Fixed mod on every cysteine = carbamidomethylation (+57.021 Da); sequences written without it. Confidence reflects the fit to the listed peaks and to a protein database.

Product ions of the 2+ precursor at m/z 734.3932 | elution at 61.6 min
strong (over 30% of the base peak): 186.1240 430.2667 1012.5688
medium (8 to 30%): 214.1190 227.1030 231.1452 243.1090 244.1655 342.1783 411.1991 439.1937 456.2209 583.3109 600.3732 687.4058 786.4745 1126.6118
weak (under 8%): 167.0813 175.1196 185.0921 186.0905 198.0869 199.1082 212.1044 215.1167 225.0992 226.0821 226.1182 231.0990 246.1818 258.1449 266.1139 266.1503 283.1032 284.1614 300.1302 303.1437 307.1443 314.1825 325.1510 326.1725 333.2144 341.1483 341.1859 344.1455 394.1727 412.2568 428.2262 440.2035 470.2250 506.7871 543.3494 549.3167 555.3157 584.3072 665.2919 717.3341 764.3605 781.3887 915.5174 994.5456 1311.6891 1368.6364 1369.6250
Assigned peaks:
y2: 246.1818
y3: 333.2144
y4: 430.2667
y5: 543.3494
y6: 600.3732
y7: 687.4058
y8: 786.4745
y9: 915.5174
y10: 1012.5688
y10(2+): 506.7871
y11: 1126.6118
y13: 1311.6891
b2: 214.1190
b3: 342.1783
b4: 456.2209
b7: 781.3887
y4-18: 412.2568
b3-17: 325.1510
b4-17: 439.1937
b6-17: 665.2919
b7-17: 764.3605
a2: 186.1240
a3: 314.1825
a4: 428.2262
internal PS-18: 167.0813
internal PS: 185.0921
internal PE-28: 199.1082
internal NP: 212.1044
internal PE: 227.1030
internal QN: 243.1090
internal SGI: 258.1449
internal PSV-18: 266.1503
internal PSV: 284.1614
internal GQN: 300.1302
internal PEV: 326.1725
internal NPE: 341.1483
internal PEVSG: 470.2250
internal PEVSGI: 583.3109
Call: K[Formyl]GQNPEVSGIPSVK (likely); or [Formyl]-KGQNPEVSGIPSVK (long shot)
The peaks do not settle the modification site.
Observed mass: 1466.772 Da

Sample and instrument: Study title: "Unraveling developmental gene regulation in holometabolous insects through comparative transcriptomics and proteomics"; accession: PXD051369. The origin of the sample is Bombyx mori. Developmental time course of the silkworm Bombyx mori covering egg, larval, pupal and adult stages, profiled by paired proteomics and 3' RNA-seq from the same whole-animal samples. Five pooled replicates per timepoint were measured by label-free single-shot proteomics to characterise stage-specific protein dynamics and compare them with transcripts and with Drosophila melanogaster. Experimental condition: material: whole animal; time: egg, freshly laid (white); stage: egg. Enzymatic digestion was performed using trypsin. Acquired on Orbitrap Exploris 480 with HCD.